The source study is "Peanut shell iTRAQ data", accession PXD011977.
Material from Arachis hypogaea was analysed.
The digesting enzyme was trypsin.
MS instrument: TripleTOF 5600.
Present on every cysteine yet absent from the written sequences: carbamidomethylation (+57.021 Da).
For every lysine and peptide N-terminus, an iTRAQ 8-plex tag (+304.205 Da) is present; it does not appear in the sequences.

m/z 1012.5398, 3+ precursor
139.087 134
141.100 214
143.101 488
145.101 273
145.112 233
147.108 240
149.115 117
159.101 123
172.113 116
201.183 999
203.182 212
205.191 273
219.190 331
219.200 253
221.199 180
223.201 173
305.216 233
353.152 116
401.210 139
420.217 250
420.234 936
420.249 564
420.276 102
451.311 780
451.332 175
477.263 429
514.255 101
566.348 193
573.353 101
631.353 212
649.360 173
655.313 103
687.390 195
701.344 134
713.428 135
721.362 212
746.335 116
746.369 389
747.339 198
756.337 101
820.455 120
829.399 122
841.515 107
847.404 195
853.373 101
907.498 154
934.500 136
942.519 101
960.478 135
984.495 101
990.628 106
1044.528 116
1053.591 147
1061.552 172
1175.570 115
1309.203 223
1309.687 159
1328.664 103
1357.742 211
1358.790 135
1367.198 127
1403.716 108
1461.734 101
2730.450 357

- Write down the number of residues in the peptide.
  Peptide length = 20 residues.

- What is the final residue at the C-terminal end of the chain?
  Residue: lysine (K).

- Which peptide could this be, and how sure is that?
  N[Deamidated]GPGN[Deamidated]TLTNLDSSTPDKFDK
Confidence in the match: 99%

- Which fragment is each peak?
  420.234 -> b1, 451.311 -> y1, 477.263 -> b2, 566.348 -> y2, 573.353 -> y4(2+), 746.369 -> b5, 829.399 -> b6-18, 847.404 -> b6, 960.478 -> b7, 1044.528 -> b8-17, 1061.552 -> b8, 1175.570 -> b9, 1403.716 -> b11